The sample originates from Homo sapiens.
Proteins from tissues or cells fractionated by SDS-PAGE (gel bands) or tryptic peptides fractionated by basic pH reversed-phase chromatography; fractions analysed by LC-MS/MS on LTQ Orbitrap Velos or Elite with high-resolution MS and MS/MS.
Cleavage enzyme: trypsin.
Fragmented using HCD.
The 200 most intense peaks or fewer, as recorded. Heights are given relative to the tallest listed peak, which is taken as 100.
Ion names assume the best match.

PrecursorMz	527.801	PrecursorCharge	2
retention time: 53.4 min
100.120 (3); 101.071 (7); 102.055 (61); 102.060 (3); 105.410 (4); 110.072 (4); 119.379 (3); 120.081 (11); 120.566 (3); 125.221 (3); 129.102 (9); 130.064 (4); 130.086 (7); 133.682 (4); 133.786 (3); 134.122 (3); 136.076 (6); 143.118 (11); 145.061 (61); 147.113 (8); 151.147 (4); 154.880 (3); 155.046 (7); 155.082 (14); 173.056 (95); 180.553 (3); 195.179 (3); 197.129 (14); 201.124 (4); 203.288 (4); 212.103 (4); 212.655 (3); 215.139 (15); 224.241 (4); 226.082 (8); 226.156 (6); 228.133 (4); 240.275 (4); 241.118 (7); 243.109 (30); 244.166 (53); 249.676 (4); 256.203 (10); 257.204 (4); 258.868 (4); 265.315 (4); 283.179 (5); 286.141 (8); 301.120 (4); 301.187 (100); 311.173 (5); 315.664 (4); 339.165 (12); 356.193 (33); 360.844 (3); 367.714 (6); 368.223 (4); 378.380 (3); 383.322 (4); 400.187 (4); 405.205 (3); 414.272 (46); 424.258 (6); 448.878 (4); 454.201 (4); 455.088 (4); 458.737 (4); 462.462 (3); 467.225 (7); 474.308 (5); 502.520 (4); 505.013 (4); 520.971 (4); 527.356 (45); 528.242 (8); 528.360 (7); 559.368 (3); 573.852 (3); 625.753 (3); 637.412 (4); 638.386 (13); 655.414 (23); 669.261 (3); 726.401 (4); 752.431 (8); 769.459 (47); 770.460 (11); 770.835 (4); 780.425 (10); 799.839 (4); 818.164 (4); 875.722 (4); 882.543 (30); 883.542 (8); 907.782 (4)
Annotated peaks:
147.113 y_1 +K
244.166 y_2 +P
301.187 y_3 +G
414.272 y_4 +L
655.414 y_6 +QL
769.459 y_7 +N
882.543 y_8 +L
173.056 b_1 +[+43.0058]-E
286.141 b_2 +L
400.187 b_3 +N
129.102 y_1-H2O
130.086 y_1-NH3
226.156 y_2-H2O
283.179 y_3-H2O
638.386 y_6-NH3
752.431 y_7-NH3
145.061 a_1
155.082 int GP
228.133 int LN
243.109 int NQ
356.193 int LNQ
101.071 imm Q
102.055 imm E
770.460 y_7 13C
883.542 y_8 13C
Sequences that fit:
1. [+43.0058]-ELNQLLGPK	0.99
Mods: carbamylation on the N-terminus | Explained intensity: 64% | Source protein: N-acyl-aromatic-L-amino acid amidohydrolase (carboxylate-forming) (ACY3, Q96HD9) | Protein's organism: Homo sapiens | Observed mass: 1053.587 Da | Residues the ladder does not order: Q4-L5